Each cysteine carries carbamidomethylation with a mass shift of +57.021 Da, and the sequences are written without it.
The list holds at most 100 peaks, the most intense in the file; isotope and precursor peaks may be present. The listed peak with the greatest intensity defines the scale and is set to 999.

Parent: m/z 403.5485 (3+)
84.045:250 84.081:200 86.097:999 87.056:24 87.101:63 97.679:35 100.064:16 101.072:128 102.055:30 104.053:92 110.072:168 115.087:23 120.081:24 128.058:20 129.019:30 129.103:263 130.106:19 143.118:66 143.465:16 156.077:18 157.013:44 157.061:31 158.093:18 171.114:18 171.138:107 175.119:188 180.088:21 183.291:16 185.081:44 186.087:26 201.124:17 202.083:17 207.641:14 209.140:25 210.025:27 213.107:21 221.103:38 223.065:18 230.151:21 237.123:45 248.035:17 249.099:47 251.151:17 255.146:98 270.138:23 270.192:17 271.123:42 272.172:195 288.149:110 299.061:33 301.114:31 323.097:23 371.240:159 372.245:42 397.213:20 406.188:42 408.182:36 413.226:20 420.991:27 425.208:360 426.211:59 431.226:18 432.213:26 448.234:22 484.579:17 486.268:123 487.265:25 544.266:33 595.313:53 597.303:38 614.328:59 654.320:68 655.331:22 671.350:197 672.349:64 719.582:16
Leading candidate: MRHIGQDVPR (99%)
Bond coverage: 8 of 9
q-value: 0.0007
Protein: Uncharacterized protein (LtaPh_0704600, A0A640K9I7)
Position in protein: 10-19
Organism: Leishmania tarentolae
Residues the ladder does not order: M1-R2
Peak assignments: immonium Q-17 (84.045), immonium L/I (86.097), immonium L/I M+1 (87.101), immonium Q (101.072), immonium M (104.053), immonium H (110.072), internal IG-28 (143.118), y1-17 (158.093), internal IG (171.114), y1 (175.119), internal GQ (186.087), b3^2 (213.107), internal HI (251.151), y2-17 (255.146), b2-18 (270.138), b2-17 (271.123), y2 (272.172), b2 (288.149), internal GQD (301.114), y3 (371.240), y3 M+1 (372.245), a3 (397.213), b3-17 (408.182), b3 (425.208), b3 M+1 (426.211), y4 (486.268), b5 (595.313), y5-17 (597.303), y5 (614.328), y6-17 (654.320), y6 (671.350), y6 M+1 (672.349)

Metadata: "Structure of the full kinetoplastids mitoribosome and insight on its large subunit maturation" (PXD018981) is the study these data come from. Species listed for the study: Leishmania tarentolae and Trypanosoma cruzi cruzi. The proteins were cleaved with trypsin. Instrument: Q Exactive.